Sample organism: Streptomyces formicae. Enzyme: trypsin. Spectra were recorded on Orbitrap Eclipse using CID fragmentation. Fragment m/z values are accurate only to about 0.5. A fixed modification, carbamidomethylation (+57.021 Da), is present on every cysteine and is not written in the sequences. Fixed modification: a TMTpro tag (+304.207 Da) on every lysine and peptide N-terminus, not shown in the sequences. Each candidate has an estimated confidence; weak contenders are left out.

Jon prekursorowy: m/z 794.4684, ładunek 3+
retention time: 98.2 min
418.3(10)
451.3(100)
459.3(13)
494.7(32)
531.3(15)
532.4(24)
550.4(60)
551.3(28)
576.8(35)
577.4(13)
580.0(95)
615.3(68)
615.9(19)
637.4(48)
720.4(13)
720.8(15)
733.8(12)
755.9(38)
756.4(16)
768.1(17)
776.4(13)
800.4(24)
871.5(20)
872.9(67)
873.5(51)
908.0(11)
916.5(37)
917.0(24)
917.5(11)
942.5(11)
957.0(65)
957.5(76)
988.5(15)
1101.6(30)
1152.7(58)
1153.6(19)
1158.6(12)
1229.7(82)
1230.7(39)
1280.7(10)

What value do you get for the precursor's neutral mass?
Computed: 2380.383 Da. Method: (m/z − 1.00728) × 3.

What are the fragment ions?
451.3 (y1 +K), 550.4 (y2 +V), 637.4 (y3 +S), 871.5 (y5 +AY), 942.5 (y6 +A), 1152.7 (y8 +PI), 576.8 (y8^2), 1280.7 (y10 +GA), 459.3 (b6^2), 988.5 (b7 +A), 1101.6 (b8 +L), 1158.6 (b9 +G), 580.0 (b9^2), 1229.7 (b10 +A), 615.3 (b10^2), 720.8 (b12^2 +PI), 755.9 (b13^2 +A), 872.9 (b15^2 +AY), 916.5 (b16^2 +S), 532.4 (y2-18), 957.0 (b17-18^2), 800.4 (y4 or b5-18), 908.0 (b16-18^2 or b16-17^2), 551.3 (y2 iso1), 1153.6 (y8 iso1), 1230.7 (b10 iso1)

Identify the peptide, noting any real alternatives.
- DIDAVVALGAPIAAYSVK | 99%

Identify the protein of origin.
Inositol transport system sugar-binding protein (KY5_6625, A0A291QJM0), residues 225 to 242.